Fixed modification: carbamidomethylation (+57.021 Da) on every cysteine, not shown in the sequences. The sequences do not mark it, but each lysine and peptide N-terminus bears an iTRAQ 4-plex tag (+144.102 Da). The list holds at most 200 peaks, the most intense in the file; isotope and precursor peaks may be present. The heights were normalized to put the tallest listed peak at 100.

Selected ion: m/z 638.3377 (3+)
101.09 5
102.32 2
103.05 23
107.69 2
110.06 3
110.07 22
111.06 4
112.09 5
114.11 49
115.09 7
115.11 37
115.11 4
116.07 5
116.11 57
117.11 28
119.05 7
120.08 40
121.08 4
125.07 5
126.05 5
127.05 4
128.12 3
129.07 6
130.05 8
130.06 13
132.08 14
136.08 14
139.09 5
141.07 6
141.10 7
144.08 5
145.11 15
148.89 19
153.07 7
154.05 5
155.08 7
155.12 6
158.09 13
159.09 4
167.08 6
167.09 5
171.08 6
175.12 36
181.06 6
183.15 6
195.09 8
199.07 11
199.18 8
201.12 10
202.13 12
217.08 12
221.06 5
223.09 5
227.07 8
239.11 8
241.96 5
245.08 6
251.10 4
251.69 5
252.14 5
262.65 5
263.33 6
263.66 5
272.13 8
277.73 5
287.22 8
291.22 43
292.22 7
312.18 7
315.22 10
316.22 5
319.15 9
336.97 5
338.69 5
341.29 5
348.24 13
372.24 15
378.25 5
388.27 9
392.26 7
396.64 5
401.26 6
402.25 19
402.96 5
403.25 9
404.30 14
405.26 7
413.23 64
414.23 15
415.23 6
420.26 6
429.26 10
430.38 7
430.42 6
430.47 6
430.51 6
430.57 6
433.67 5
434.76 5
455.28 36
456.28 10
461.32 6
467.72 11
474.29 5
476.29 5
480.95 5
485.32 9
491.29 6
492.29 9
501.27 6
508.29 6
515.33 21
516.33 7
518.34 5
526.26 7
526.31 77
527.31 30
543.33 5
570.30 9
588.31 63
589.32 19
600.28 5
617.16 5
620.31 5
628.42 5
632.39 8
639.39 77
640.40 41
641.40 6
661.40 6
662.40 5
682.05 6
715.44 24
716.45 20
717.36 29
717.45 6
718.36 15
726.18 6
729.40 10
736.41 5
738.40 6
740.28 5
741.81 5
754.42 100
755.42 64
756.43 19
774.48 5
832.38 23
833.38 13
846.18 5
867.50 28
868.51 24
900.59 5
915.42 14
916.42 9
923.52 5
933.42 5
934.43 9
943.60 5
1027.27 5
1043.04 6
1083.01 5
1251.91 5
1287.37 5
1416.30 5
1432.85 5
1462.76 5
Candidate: GLGTDEDTIIDIITHR (secure, 99%)
Modifications: only the fixed ones
Calculated mass: 1912.0024 Da
Precursor mass error: -5.8 ppm
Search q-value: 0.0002
Protein: Annexin A6 (ANXA6, P08133)
Residues: 378-393
Protein's organism: Homo sapiens
Peaks accounted for: 175.12 -> y1 | 312.18 -> y2 | 413.23 -> y3 | 526.31 -> y4 | 263.66 -> y4(2+) | 754.42 -> y6 | 867.50 -> y7 | 202.13 -> b1 | 315.22 -> b2 | 372.24 -> b3 | 588.31 -> b5 | 717.36 -> b6 | 832.38 -> b7 | 933.42 -> b8 | 158.09 -> y1-NH3 | 508.29 -> y4-H2O | 736.41 -> y6-H2O | 455.28 -> b4-H2O | 570.30 -> b5-H2O | 915.42 -> b8-H2O | 287.22 -> a2 | 199.07 -> int TD-H2O | 217.08 -> int TD | 227.07 -> int DE-H2O | 239.11 -> int TH | 245.08 -> int DE | 110.07 -> imm(H) | 112.09 -> imm(R-NH3) | 145.11 -> cleaved tag | 114.11 -> reporter | 115.11 -> reporter | 115.11 -> reporter | 116.11 -> reporter | 117.11 -> reporter | 316.22 -> b2 iso1 | 414.23 -> y3 iso1 | 415.23 -> y3 iso2 | 456.28 -> b4-H2O iso1 | 527.31 -> y4 iso1 | 589.32 -> b5 iso1 | 718.36 -> b6 iso1 | 755.42 -> y6 iso1 | 756.43 -> y6 iso2 | 833.38 -> b7 iso1 | 868.51 -> y7 iso1 | 916.42 -> b8-H2O iso1

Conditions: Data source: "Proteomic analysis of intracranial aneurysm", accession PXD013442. Source species: Homo sapiens. Sample conditions: material: brain vessel tissue; groups in itraq mix: control and three intracranial aneurysm subgroups (pooled). Protease used: trypsin. The measurements used LTQ Orbitrap as the mass spectrometer and HCD for fragmentation.